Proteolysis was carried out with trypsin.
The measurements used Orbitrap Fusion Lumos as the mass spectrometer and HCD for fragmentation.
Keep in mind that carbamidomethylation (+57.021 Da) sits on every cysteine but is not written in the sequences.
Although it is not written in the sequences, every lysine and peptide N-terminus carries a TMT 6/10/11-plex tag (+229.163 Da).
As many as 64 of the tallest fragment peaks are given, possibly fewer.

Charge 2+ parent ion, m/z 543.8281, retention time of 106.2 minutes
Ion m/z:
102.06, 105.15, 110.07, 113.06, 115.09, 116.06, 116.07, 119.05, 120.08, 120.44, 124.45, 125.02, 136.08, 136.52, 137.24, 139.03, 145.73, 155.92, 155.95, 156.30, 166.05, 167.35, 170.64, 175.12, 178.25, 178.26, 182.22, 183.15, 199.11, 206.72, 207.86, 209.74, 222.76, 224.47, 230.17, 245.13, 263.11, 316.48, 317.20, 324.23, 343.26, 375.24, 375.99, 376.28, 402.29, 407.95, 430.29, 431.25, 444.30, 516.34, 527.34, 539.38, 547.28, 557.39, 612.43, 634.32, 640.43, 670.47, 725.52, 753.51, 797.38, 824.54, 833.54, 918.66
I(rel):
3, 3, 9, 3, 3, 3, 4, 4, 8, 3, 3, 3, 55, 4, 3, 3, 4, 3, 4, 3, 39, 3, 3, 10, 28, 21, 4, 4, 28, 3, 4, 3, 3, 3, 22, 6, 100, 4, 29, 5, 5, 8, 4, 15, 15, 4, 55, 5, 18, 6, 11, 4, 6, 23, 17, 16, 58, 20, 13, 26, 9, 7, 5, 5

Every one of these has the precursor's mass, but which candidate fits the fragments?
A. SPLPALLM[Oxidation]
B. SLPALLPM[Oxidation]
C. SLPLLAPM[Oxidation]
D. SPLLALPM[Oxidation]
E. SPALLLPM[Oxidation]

Answer C: SLPLLAPM[Oxidation]. Counting the matched b and y ions gives 3 for A, 6 for B, 8 for C, 6 for D and 4 for E.

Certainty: 0.98
Peak assignments: y(1) at 166.05, y(2) at 263.11, b(1) at 317.20, b(2) at 430.29, b(3) at 527.34, b(4) at 640.43, b(5) at 753.51, b(6) at 824.54, y(1)-CH4SO at 102.06, y(2)-CH4SO at 199.11, a(2) at 402.29, a(4) at 612.43, a(5) at 725.52, int(LPL) at 324.23, tag ion at 230.17